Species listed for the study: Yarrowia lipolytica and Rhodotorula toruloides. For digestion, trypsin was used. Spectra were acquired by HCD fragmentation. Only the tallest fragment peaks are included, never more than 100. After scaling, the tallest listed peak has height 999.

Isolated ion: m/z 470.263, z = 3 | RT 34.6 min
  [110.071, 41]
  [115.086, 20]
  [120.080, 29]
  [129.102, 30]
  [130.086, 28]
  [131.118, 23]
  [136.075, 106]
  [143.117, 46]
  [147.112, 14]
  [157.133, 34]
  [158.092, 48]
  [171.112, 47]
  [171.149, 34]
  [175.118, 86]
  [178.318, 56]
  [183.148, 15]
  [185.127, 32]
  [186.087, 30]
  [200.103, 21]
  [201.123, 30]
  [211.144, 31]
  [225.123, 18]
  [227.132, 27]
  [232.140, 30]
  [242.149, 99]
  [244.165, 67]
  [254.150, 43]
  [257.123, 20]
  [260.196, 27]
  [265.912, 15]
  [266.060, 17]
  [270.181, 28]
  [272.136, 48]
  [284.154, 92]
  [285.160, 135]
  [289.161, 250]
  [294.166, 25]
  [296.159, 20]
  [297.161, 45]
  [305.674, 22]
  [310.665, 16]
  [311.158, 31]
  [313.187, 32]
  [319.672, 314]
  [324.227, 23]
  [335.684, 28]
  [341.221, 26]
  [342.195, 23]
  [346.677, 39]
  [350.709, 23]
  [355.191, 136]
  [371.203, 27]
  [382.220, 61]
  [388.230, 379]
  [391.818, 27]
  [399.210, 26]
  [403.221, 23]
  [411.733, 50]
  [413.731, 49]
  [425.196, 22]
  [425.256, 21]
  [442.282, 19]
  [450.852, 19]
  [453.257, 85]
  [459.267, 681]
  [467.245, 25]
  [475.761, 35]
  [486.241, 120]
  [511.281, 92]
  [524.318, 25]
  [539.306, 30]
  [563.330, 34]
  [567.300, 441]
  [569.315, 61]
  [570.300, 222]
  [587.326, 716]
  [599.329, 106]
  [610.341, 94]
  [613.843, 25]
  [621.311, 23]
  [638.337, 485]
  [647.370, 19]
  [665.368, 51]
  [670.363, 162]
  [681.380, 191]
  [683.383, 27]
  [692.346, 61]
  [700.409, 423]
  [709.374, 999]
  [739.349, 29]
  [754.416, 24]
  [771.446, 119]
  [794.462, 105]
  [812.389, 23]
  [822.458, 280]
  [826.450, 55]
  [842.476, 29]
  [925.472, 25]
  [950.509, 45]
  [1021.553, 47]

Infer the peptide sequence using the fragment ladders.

With a charge of 3+, the precursor at m/z 470.263 amounts to 1407.767 Da as a neutral molecule.

In the y series, reading runs from the C-terminus and begins at water plus a proton (19.018):
y1 175.118: +156.100 = R
y2 232.140: +57.022 = G
y3 289.161: +57.021 = G
y4 388.230: +99.069 = V
y5 459.267: +71.037 = A
y6 587.326: +128.059 = Q
y7 700.409: +113.083 = L/I
y8 771.446: +71.037 = A
y9 842.476: +71.030 = A
Between the last y ion and the whole peptide (MH+): 566.30 = a gap, left open

For the b series, read from the N-terminus and start from a proton (1.007):
b(n) 382.220: +381.213 = a gap, left open
b(n) 453.257: +71.037 = A
b(n) 567.300: +114.043 = N
b(n) 638.337: +71.037 = A
b(n) 709.374: +71.037 = A
b(n) 822.458: +113.084 = L/I
b(n) 950.509: +128.051 = Q
b(n) 1021.553: +71.044 = A

The steps fix <381.213>ANAALQAVGGR, where a mass stands for residues that they leave open. Leu and Ile weigh the same, so both are written L.

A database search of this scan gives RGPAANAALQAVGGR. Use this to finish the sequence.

RGPA weighs 381.212, for the gap of 381.213.
Whole peptide: calculated 1407.769 Da, measured 1407.767.

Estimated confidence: 0.99
What each peak is:
ion	m/z
int(AV-CO)	143.117
int(AL-CO)	157.133
y_1-NH3	158.092
int(AV)	171.112
y_1	175.118
int(AL)	185.127
int(AN)	186.087
int(QA)	200.103
b_5++	227.132
y_2	232.140
int(LQ)	242.149
int(AAN)	257.123
y_3-NH3	272.136
b_6++	284.154
y_3	289.161
y_6++	294.166
b_7-H2O++	310.665
b_7-NH3++	311.158
int(ALQ)	313.187
b_7++	319.672
y_7-NH3++	342.195
b_8-NH3++	346.677
y_7++	350.709
b_8++	355.191
y_4-NH3	371.203
b_4	382.220
y_4	388.230
b_9-NH3++	403.221
b_9++	411.733
b_5	453.257
y_5	459.267
b_10-NH3++	467.245
b_10++	475.761
b_11++	511.281
a_6	539.306
b_6	567.300
y_6-NH3	570.300
y_6	587.326
a_7	610.341
b_7-NH3	621.311
b_7	638.337
a_8	681.380
y_7-NH3	683.383
b_8-NH3	692.346
y_7	700.409
b_8	709.374
y_8-NH3	754.416
y_8	771.446
a_9	794.462
b_9	822.458
y_9	842.476
b_10	950.509
b_11	1021.553